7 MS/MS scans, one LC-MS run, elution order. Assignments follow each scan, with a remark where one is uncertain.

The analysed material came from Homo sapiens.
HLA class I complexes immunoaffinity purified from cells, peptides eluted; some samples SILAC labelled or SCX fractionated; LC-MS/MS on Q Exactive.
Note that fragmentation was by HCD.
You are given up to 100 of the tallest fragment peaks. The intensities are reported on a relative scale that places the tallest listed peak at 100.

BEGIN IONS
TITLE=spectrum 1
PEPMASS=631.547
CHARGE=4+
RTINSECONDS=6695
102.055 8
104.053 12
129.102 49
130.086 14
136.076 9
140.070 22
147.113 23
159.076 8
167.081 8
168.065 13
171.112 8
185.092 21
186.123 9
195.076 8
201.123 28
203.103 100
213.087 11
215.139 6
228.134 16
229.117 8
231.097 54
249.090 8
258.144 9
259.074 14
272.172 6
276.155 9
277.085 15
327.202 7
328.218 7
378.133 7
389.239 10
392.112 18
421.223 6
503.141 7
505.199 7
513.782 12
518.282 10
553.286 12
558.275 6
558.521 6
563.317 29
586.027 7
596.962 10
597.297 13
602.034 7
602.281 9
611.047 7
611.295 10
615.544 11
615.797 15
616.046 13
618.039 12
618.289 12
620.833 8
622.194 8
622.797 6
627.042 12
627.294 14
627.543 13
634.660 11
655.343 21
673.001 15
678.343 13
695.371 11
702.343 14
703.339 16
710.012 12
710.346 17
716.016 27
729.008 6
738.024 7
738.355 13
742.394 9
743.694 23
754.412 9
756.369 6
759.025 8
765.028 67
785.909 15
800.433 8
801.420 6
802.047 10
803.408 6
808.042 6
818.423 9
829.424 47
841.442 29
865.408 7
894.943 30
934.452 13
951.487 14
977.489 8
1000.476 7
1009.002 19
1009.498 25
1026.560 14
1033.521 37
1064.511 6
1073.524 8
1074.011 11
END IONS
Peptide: TEM(+15.99)EDLMSSKDDVGKSVHELEK
Probability: 0.99
Other possibilities: n/a
Modified residues: oxidation on M3
Peaks accounted for: 147.113 [y1 +K], 276.155 [y2 +E], 389.239 [y3 +L], 518.282 [y4 +E], 655.343 [y5 +H], 754.412 [y6 +V], 841.442 [y7 +S], 421.223 [y7++], 1026.560 [y9 +GK], 513.782 [y9++], 563.317 [y10++ +V], 620.833 [y11++ +D], 678.343 [y12++ +D], 742.394 [y13++ +K], 785.909 [y14++ +S], 829.424 [y15++ +S], 553.286 [y15+++], 894.943 [y16++ +M], 596.962 [y16+++], 951.487 [y17++ +L], 634.660 [y17+++], 1009.002 [y18++ +D], 673.001 [y18+++], 1073.524 [y19++ +E], 716.016 [y19+++], 765.028 [y20+++ +M(+15.99)], 808.042 [y21+++ +E], 231.097 [b2 +TE], 378.133 [b3 +M(+15.99)], 129.102 [y1-H2O], 130.086 [y1-NH3], 258.144 [y2-H2O], 1000.476 [y18-NH3++], 1064.511 [y19-H2O++], 213.087 [b2-H2O], 203.103 [a2], 615.544 [prec-CH4SO++++], 627.042 [prec-H2O++++], 627.294 [prec-NH3++++], 186.123 [internal GK], 201.123 [internal DL-CO], 229.117 [internal DL], 249.090 [internal EM(+15.99)-CO], 259.074 [internal EM(+15.99)-H2O], 277.085 [internal EM(+15.99)], 392.112 [internal M(+15.99)ED], 505.199 [internal M(+15.99)EDL], 102.055 [Imm-E], 104.053 [Imm-M], 597.297 [y16+++ iso1], 615.797 [prec-CH4SO++++ iso1], 616.046 [prec-CH4SO++++ iso2], 627.543 [prec-NH3++++ iso1], 1009.498 [y18++ iso1]

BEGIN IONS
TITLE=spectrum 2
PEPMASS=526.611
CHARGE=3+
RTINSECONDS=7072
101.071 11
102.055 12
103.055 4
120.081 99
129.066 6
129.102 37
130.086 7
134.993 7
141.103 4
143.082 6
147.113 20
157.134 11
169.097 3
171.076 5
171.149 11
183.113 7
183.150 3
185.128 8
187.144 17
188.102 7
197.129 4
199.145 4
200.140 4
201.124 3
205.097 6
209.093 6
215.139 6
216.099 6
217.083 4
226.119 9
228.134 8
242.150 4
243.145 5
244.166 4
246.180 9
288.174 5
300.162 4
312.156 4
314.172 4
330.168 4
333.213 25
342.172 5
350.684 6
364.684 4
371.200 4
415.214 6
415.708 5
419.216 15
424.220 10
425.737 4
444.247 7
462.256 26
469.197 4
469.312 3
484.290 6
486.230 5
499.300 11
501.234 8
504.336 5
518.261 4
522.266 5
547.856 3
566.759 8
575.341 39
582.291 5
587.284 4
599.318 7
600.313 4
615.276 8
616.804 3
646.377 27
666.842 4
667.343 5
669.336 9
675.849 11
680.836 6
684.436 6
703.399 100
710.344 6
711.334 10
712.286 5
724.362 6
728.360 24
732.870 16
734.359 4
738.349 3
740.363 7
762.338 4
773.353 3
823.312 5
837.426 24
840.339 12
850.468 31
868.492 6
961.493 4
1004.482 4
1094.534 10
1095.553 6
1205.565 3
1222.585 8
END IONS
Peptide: LNKQDEFGALESVK
Probability: 0.99
Other possibilities: n/a
Modified residues: none
Peaks accounted for: 147.113 [y1 +K], 246.180 [y2 +V], 333.213 [y3 +S], 462.256 [y4 +E], 575.341 [y5 +L], 288.174 [y5++], 646.377 [y6 +A], 703.399 [y7 +G], 850.468 [y8 +F], 425.737 [y8++], 1094.534 [y10 +DE], 1222.585 [y11 +Q], 675.849 [y12++ +K], 732.870 [y13++ +N], 228.134 [b2 +LN], 484.290 [b4 +KQ], 599.318 [b5 +D], 300.162 [b5++], 728.360 [b6 +E], 364.684 [b6++], 129.102 [y1-H2O], 130.086 [y1-NH3], 444.247 [y4-H2O], 961.493 [y9-H2O], 1205.565 [y11-NH3], 666.842 [y12-H2O++], 667.343 [y12-NH3++], 724.362 [y13-NH3++], 582.291 [b5-NH3], 710.344 [b6-H2O], 711.334 [b6-NH3], 200.140 [a2], 129.066 [internal GA], 157.134 [internal AL-CO], 185.128 [internal AL], 205.097 [internal FG], 217.083 [internal ES], 242.150 [internal GAL], 243.145 [internal NK], 312.156 [internal LES-H2O], 314.172 [internal ALE], 330.168 [internal LES], 486.230 [internal NKQD], 501.234 [internal KQDE], 101.071 [Imm-Q], 102.055 [Imm-E], 120.081 [Imm-F]

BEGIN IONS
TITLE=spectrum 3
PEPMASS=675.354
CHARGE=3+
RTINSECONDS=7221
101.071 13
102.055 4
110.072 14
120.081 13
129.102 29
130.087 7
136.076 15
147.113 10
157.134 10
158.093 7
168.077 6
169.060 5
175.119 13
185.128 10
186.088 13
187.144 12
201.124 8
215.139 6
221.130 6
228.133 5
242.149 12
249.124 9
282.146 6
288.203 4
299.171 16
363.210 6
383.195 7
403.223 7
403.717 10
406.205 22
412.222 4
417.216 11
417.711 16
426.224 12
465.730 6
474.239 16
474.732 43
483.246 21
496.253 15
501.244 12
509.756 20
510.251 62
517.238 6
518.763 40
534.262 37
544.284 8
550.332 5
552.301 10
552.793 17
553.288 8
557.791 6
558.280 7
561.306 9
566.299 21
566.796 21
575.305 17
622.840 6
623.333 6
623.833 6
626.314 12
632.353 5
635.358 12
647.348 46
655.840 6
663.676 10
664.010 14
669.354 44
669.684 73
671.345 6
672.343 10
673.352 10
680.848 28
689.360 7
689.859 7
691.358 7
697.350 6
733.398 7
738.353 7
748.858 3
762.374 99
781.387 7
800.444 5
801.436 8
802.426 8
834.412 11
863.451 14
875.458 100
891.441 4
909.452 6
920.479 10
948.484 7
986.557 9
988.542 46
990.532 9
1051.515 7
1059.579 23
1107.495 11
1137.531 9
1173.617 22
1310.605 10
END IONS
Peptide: QGLTKDAHNALLDIQSSGR
Probability: 0.99
Other possibilities: n/a
Modified residues: none
Peaks accounted for: 175.119 [y1 +R], 406.205 [y4 +SSG], 534.262 [y5 +Q], 647.348 [y6 +I], 762.374 [y7 +D], 875.458 [y8 +L], 988.542 [y9 +L], 1059.579 [y10 +A], 1173.617 [y11 +N], 655.840 [y12++ +H], 691.358 [y13++ +A], 863.451 [y16++ +TKD], 186.088 [b2 +QG], 299.171 [b3 +L], 426.224 [b8++], 483.246 [b9++ +N], 518.763 [b10++ +A], 575.305 [b11++ +L], 689.360 [b13++ +LD], 517.238 [y5-NH3], 168.077 [b2-H2O], 169.060 [b2-NH3], 282.146 [b3-NH3], 383.195 [b4-NH3], 626.314 [b6-NH3], 697.350 [b7-NH3], 834.412 [b8-NH3], 417.216 [b8-H2O++], 417.711 [b8-NH3++], 474.239 [b9-H2O++], 474.732 [b9-NH3++], 509.756 [b10-H2O++], 510.251 [b10-NH3++], 566.299 [b11-H2O++], 566.796 [b11-NH3++], 622.840 [b12-H2O++], 623.333 [b12-NH3++], 680.848 [b13-NH3++], 101.071 [a1], 158.093 [a2], 669.354 [prec-H2O+++], 669.684 [prec-NH3+++], 157.134 [internal AL-CO], 185.128 [internal AL], 187.144 [internal LT-CO], 215.139 [internal LT], 242.149 [internal IQ], 110.072 [Imm-H], 623.833 [b12-NH3++ iso1], 689.859 [b13++ iso1]

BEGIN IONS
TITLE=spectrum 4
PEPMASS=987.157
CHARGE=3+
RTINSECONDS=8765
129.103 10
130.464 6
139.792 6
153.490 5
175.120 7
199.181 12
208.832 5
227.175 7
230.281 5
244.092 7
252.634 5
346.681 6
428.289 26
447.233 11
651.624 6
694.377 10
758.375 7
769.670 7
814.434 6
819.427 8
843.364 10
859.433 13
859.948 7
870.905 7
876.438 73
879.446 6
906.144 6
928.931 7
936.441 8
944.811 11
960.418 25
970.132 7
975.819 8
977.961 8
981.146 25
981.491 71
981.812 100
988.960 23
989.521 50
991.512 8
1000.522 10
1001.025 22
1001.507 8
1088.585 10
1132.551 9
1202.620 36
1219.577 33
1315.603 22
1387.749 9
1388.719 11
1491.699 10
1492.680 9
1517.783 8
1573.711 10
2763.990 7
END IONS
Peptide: ENPRNFSDNQLQEGKNVIGLQMGTNR
Probability: 0.90
Other possibilities: n/a
Modified residues: none
Peaks accounted for: 175.120 [y1 +R], 447.233 [y4 +GTN], 819.427 [y7 +LQM], 876.438 [y8 +G], 989.521 [y9 +I], 1088.585 [y10 +V], 1202.620 [y11 +N], 1387.749 [y13 +GK], 694.377 [y13++], 1000.522 [y18++], 244.092 [b2 +EN], 960.418 [b8], 1315.603 [b11 +NQL], 936.441 [b16++], 991.512 [y18-H2O++], 870.905 [b15-NH3++], 981.146 [prec-H2O+++], 981.491 [prec-NH3+++], 1001.025 [y18++ iso1]

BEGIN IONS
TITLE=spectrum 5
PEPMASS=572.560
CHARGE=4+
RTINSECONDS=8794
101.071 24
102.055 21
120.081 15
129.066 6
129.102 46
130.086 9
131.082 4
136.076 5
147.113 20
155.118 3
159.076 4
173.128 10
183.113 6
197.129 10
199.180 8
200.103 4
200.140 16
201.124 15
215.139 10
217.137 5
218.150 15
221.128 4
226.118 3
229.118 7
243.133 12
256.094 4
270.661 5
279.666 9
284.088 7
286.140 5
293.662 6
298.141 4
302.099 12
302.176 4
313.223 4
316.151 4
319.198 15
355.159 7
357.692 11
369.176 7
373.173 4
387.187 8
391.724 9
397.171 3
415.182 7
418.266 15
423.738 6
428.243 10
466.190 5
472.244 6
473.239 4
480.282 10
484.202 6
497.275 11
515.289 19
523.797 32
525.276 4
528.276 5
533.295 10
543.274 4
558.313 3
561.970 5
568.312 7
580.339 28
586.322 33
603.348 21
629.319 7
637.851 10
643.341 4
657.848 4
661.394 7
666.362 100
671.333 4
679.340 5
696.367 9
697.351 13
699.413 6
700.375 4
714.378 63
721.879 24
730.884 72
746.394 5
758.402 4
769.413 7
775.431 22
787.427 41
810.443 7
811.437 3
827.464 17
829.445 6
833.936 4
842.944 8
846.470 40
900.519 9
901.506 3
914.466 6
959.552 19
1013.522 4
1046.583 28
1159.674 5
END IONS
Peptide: AKLDGVQLEGDLSLADKDVTAK picked at isotope +1
Probability: 0.80
Other possibilities: AKLDGVQ(+0.98)LEGDLSLADKDVTAK (0.05)
A deamidated peptide is hard to tell from a heavier isotope of the unmodified one.
Peaks accounted for, assuming the first: 147.113 [y1 +K], 218.150 [y2 +A], 319.198 [y3 +T], 418.266 [y4 +V], 533.295 [y5 +D], 661.394 [y6 +K], 696.367 [y20+++], 200.140 [b2 +AK], 313.223 [b3 +L], 129.102 [y1-H2O], 130.086 [y1-NH3], 201.124 [y2-NH3], 758.402 [y7-H2O], 829.445 [y8-H2O], 657.848 [y13-H2O++], 842.944 [y16-H2O++], 183.113 [b2-NH3], 497.275 [b10-H2O++], 101.071 [Imm-Q], 102.055 [Imm-E]

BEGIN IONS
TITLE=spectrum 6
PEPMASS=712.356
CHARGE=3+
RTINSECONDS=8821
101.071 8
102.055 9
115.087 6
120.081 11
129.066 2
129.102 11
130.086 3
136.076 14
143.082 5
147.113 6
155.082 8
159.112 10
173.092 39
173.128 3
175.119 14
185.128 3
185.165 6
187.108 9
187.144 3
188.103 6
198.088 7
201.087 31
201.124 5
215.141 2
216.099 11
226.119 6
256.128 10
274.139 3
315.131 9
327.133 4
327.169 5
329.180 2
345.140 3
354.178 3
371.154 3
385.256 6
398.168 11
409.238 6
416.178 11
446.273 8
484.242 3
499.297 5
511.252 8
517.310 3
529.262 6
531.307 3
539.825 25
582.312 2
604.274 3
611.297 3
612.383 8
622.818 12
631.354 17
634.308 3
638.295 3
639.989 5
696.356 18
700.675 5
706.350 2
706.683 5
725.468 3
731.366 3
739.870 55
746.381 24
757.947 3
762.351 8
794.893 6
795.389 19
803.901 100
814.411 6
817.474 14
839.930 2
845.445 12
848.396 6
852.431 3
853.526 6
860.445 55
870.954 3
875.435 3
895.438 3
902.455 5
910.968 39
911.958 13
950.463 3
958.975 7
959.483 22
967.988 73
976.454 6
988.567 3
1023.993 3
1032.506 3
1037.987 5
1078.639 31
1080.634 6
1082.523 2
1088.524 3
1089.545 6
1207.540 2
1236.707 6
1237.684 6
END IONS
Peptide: AENTLQSFRQDVDNASLAR
Probability: 0.99
Other possibilities: n/a
Modified residues: none
Peaks accounted for: 175.119 [y1 +R], 446.273 [y4 +SLA], 517.310 [y5 +A], 631.354 [y6 +N], 746.381 [y7 +D], 845.445 [y8 +V], 1088.524 [y10 +QD], 622.818 [y11++ +R], 696.356 [y12++ +F], 739.870 [y13++ +S], 803.901 [y14++ +Q], 860.445 [y15++ +L], 910.968 [y16++ +T], 967.988 [y17++ +N], 1032.506 [y18++ +E], 201.087 [b2 +AE], 315.131 [b3 +N], 416.178 [b4 +T], 529.262 [b5 +L], 499.297 [y5-H2O], 794.893 [y14-H2O++], 795.389 [y14-NH3++], 902.455 [y16-NH3++], 958.975 [y17-H2O++], 959.483 [y17-NH3++], 1023.993 [y18-NH3++], 398.168 [b4-H2O], 511.252 [b5-H2O], 173.092 [a2], 706.350 [prec-H2O+++], 706.683 [prec-NH3+++], 173.128 [internal SL-CO], 185.128 [internal LA], 187.144 [internal TL-CO], 188.103 [internal NT-CO], 198.088 [internal NT-H2O], 201.124 [internal SL], 215.141 [internal TL], 216.099 [internal NT], 329.180 [internal NTL], 345.140 [internal ENT], 101.071 [Imm-Q], 102.055 [Imm-E], 120.081 [Imm-F]

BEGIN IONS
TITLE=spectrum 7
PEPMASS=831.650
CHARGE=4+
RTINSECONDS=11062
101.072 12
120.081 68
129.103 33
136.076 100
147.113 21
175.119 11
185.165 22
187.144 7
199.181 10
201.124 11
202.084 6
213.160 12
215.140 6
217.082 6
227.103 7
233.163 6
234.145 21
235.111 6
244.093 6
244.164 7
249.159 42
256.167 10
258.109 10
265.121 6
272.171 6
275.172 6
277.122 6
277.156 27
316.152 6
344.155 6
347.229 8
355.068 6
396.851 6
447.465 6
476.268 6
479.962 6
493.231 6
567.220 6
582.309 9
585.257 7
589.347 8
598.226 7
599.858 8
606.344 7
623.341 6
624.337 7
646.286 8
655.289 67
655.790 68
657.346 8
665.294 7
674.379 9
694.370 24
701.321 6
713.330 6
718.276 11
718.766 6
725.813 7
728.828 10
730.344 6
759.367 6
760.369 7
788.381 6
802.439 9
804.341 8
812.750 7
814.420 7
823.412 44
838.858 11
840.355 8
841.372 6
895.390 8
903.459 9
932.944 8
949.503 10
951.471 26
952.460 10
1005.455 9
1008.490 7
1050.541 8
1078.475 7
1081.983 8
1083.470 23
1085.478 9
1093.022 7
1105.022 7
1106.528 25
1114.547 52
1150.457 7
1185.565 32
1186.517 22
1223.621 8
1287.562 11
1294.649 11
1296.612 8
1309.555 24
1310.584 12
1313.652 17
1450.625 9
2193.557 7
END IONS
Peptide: YLSEVASGDNKQTTVSNSQQAYQEAFEISK picked at isotope +1
Probability: 0.90
Other possibilities: n/a
Modified residues: none
Peaks accounted for: 147.113 [y1 +K], 234.145 [y2 +S], 347.229 [y3 +I], 476.268 [y4 +E], 623.341 [y5 +F], 694.370 [y6 +A], 823.412 [y7 +E], 951.471 [y8 +Q], 1114.547 [y9 +Y], 1185.565 [y10 +A], 1313.652 [y11 +Q], 277.156 [b2 +YL], 493.231 [b4 +SE], 1005.455 [b19++], 1105.022 [b21++ +QA], 129.103 [y1-H2O], 1296.612 [y11-NH3], 788.381 [b15-H2O++], 932.944 [b18-NH3++], 249.159 [a2], 316.152 [internal SEV], 344.155 [internal SQQ], 101.072 [Imm-Q], 120.081 [Imm-F], 136.076 [Imm-Y]